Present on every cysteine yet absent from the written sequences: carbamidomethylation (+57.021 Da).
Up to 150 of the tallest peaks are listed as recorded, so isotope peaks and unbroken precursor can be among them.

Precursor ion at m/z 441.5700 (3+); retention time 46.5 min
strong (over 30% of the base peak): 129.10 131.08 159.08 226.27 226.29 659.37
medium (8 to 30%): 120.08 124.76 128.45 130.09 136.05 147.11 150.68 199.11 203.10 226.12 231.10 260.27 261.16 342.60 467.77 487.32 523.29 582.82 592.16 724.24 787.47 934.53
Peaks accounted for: 147.11 = y(1) +K; 261.16 = y(2) +N; 131.08 = y(2)^2; 487.32 = y(4) +LL; 659.37 = y(6) +GD; 787.47 = y(7) +K; 934.53 = y(8) +F; 467.77 = y(8)^2; 582.82 = y(10)^2 +TE; 159.08 = b(2) +SA; 129.10 = y(1)-H2O; 130.09 = y(1)-NH3; 523.29 = y(9)-H2O^2; 203.10 = int(TE-CO); 231.10 = int(TE); 120.08 = immonium F
Candidate: SATEFKGDLLNK - 99%
Modified residues: none
Molecular formula: C58H95N15O20
Theoretical neutral mass: 1321.6878 Da
Error: +0.3 ppm
Matched intensity: 62%
Bonds covered: 7 of 11
Source protein: Uncharacterized protein (CHLRE_06g264350v5, A8HWZ6)
Residues: 49-60
Organism: Chlamydomonas reinhardtii
Neutral mass: 1321.688 Da

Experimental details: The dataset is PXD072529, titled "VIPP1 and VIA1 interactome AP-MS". Species in the dataset: Synechocystis sp. PCC 6803 and Chlamydomonas reinhardtii. Sample conditions: extract: co-immunoprecipitation eluate, in-gel trypsin digest. Enzymatic digestion was performed using trypsin. Method used for fragmentation: HCD.